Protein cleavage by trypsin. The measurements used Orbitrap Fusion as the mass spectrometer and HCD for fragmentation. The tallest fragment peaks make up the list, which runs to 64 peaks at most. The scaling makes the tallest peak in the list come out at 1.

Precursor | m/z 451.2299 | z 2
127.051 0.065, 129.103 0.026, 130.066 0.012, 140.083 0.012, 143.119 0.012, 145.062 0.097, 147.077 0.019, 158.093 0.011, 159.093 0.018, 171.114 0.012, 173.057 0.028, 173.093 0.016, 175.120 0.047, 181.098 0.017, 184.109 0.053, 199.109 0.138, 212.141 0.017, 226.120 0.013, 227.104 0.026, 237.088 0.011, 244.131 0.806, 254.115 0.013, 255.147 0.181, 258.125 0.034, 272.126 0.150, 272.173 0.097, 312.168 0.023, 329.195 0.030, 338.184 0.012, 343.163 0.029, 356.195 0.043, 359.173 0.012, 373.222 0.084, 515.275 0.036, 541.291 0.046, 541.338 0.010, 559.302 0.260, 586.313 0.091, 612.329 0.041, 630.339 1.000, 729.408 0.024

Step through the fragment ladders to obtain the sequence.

At charge 2+, a precursor m/z of 451.2299 gives a neutral mass of 900.445 Da.

The y series is read from the C-terminus and starts from water plus a proton (19.018):
y1 175.120: +156.102 = R
y2 272.173: +97.053 = P
y3 373.222: +101.049 = T
y4 559.302: +186.080 = W
y5 630.339: +71.037 = A
y6 729.408: +99.069 = V
Subtract the last y ion from the whole peptide (MH+): 172.04 = D with the terminal +57.02

b series, reading in from the N-terminus, initial value a proton (1.007):
b1 173.057: +172.050 = D with the terminal +57.02
b2 272.126: +99.069 = V
b3 343.163: +71.037 = A

Peptide matched to the spectrum: (cam)-DVAWTPR, computed mass 900.445 Da.

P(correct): 0.85
Fragment assignments:
143.119  internal VA-CO
145.062  a1
158.093  y1-NH3
159.093  imm. W
171.114  internal VA
173.057  b1
175.120  y1
181.098  internal TP-H2O
199.109  internal TP
244.131  a2
254.115  b2-H2O
255.147  y2-NH3
258.125  internal AW
272.126  b2
272.173  y2
343.163  b3
356.195  y3-NH3
359.173  internal AWT
373.222  y3
541.291  y4-H2O
559.302  y4
612.329  y5-H2O
630.339  y5
729.408  y6